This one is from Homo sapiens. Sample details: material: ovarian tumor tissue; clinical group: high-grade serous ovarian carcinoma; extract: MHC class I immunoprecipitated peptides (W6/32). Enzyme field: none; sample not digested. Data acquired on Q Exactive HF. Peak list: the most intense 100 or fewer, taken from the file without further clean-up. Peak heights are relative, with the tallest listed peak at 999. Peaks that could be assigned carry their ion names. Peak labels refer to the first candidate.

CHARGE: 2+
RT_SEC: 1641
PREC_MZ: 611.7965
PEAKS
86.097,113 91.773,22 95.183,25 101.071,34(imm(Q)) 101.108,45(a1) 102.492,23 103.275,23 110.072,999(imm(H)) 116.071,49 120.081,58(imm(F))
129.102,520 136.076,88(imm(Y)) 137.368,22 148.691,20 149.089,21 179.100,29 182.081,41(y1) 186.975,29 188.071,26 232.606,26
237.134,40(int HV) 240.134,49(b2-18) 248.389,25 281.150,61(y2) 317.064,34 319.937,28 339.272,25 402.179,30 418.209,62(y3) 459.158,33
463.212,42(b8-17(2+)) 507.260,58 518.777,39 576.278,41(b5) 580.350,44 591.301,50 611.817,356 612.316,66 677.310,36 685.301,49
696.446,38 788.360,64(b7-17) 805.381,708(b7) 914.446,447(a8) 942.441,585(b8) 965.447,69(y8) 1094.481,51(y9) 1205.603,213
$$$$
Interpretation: KENGFTQHVY [99%]
Modifications: none; Molecular formula: C55H79N15O17; Error: +0.5 ppm; Bond coverage: 6 of 9; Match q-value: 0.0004; Species: Homo sapiens; Precursor neutral mass: 1221.578 Da; Residues whose order the peaks leave open: N3-F5, T6-Q7